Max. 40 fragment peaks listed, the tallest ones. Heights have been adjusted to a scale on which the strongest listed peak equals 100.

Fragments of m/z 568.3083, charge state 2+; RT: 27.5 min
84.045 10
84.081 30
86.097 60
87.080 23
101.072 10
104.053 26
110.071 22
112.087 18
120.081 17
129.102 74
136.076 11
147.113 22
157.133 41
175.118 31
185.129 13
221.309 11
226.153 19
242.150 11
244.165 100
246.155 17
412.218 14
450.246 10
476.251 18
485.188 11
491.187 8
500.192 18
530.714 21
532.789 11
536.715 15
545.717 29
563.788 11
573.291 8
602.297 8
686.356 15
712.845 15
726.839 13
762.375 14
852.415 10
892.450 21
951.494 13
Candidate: ALGAHLEAEPK, probability 0.99
Modifications: none | Monoisotopic mass: 1134.6033 Da | Share of listed intensity explained: 58% | Bonds covered: 8 of 10 | Protein: Gamma-taxilin (TXLNG, Q9NUQ3) | Position in protein: 496-506 | Taxon: Homo sapiens | Neutral mass: 1134.602 Da | Order not fixed by the main ion series: E7-E9
Fragment ions: 84.045 (Imm-E-H2O); 84.081 (Imm-K-NH3); 86.097 (Imm-L/I); 110.071 (Imm-H); 129.102 (y1-H2O); 147.113 (y1); 157.133 (a2); 185.129 (b2); 226.153 (y2-H2O); 242.150 (b3); 244.165 (y2); 412.218 (y7++); 450.246 (b5); 476.251 (y9++); 532.789 (y10++); 573.291 (y5); 892.450 (b9); 951.494 (y9)

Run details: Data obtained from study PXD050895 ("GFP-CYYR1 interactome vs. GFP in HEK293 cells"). The origin of the sample is Homo sapiens. Recorded for this sample: strain: HEK293; material: cell lysate; extract: GFP-Trap affinity pull-down. The sample was digested using trypsin. Spectra were recorded on Q Exactive HF-X using HCD fragmentation.